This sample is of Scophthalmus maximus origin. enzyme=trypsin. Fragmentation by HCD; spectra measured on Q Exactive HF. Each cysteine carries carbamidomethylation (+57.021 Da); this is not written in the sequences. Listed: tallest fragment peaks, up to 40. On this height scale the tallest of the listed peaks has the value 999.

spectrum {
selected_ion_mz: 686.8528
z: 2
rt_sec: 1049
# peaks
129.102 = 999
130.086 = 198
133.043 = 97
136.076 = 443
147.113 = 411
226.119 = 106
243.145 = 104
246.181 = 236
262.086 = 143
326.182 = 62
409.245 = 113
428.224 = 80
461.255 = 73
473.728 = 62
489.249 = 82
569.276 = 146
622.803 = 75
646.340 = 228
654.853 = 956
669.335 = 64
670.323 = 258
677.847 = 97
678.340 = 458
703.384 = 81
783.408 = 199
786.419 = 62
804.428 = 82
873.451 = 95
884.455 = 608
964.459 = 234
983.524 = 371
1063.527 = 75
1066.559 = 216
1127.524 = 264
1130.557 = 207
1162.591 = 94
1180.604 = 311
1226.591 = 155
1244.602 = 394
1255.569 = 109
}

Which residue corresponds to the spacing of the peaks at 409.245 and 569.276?
The spacing comes out at 160.031. That corresponds to cysteine (C) with carbamidomethylation, residue mass 160.031.

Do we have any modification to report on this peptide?
Yes, namely oxidation on M3.

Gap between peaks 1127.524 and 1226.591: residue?
The gap is 99.067, which matches valine (V), residue mass 99.068.

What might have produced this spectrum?
* KNM[Oxidation]VTLTCYVK [very strong, 99%]

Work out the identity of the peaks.
129.102 y1-H2O, 130.086 y1-NH3, 133.043 Imm-C(cam), 136.076 Imm-Y, 147.113 y1, 226.119 b2-NH3, 243.145 b2, 246.181 y2, 262.086 NM[Oxidation] internal, 326.182 b3-CH4SO, 409.245 y3, 461.255 a4, 473.728 b8-H2O^2+, 489.249 b4, 569.276 y4, 622.803 y10^2+, 654.853 precursor-CH4SO^2+, 670.323 y5, 677.847 precursor-H2O^2+, 678.340 precursor-NH3^2+, 703.384 b6, 783.408 y6, 786.419 b7-H2O, 804.428 b7, 884.455 y7, 964.459 b8, 983.524 y8, 1063.527 b9-CH4SO, 1066.559 y9-CH4SO, 1127.524 b9, 1130.557 y9, 1162.591 b10-CH4SO, 1180.604 y10-CH4SO, 1226.591 b10, 1244.602 y10